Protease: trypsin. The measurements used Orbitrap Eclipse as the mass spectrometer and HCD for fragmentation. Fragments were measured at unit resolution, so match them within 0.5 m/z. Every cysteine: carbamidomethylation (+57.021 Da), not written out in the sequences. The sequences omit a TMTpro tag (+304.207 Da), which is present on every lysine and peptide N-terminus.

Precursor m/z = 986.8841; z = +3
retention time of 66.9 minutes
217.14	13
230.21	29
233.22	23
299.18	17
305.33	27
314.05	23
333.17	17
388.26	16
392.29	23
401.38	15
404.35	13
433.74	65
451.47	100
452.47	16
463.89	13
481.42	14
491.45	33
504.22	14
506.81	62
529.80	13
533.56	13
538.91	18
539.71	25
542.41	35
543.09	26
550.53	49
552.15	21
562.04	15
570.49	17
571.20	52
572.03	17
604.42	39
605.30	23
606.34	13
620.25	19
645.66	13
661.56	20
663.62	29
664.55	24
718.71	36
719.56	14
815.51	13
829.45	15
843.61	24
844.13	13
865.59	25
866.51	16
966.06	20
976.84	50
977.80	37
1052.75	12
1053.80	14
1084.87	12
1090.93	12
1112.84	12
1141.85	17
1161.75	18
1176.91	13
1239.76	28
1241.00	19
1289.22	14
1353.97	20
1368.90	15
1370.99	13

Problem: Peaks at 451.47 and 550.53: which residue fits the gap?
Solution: A gap of 99.06 fits valine (V), residue mass 99.07.

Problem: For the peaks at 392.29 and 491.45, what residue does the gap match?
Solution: The gap equals 99.16 and corresponds to valine (V), which has a residue mass of 99.07.

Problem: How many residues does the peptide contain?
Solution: Residues: 23.

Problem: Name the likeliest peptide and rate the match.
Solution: SVIGGM(ox)M(ox)AGVIGQFLANPTDLVK, very high, 99%

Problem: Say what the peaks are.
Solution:
392.29: b(1)
451.47: y(1)
452.47: y(1) iso1
491.45: b(2)
542.41: b(8)²⁺
550.53: y(2)
571.20: b(9)²⁺
604.42: b(3)
661.56: b(4)
663.62: y(3)
718.71: b(5)
719.56: b(5) iso1
865.59: b(6)
866.51: b(6) iso1
976.84: y(6)
977.80: y(6) iso1
1161.75: y(8)
1239.76: b(10)

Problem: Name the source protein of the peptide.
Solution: Mitochondrial uncoupling protein 4 (Slc25a27, Q9D6D0), residues 129 to 151.

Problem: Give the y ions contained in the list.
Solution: y1, y2, y3, y6 and y8.

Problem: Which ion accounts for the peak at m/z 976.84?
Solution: m/z 976.84 is assigned as y(6), that is, the last 6 residues (PTDLVK), charge 1+.